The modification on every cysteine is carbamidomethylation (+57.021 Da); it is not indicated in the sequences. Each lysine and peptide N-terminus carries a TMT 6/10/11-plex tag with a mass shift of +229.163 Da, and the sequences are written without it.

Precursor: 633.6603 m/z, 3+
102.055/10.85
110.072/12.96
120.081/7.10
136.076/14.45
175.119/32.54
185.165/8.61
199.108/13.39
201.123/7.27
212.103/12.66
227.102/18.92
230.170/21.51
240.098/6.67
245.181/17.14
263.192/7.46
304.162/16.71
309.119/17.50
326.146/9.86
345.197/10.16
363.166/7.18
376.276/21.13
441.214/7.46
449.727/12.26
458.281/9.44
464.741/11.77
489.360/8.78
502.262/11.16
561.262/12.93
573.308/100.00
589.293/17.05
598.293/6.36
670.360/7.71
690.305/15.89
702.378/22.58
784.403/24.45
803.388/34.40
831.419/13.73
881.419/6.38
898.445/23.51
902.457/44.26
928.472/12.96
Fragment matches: 175.12 (y1), 304.16 (y2), 561.26 (y4), 690.31 (y5), 803.39 (y6), 902.46 (y7), 345.20 (b1), 458.28 (b2), 573.31 (b3), 670.36 (b4), 784.40 (b5), 898.45 (b6), 881.42 (b6-17), 212.10 (internal PN), 326.15 (internal PNN), 102.06 (imm E), 230.17 (tag ion)
Interpretation: DLDPNNVVIEQEER
ID confidence: very high, 99%
Mods: only the fixed ones
Formula: C77[13C]4H132N21[15N]O30
Calculated monoisotopic mass: 1897.9584 Da
Mass error: +0.3 ppm
Bond coverage: 12 of 13
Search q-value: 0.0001
From protein: Zinc finger CCHC domain-containing protein 17 (Zcchc17, Q9ESX4)
Location: 97-110
Taxon: Mus musculus

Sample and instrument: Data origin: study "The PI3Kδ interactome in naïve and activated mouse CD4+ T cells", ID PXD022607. Organism of origin: Mus musculus. Sample conditions: material: CD4+ T cell blasts; extract: streptavidin affinity purification; mixed: p110δ-AviTag vs control pull-down, unstimulated vs TCR-stimulated. Cleaved with trypsin. MS instrument: Q Exactive Plus | fragmentation: HCD.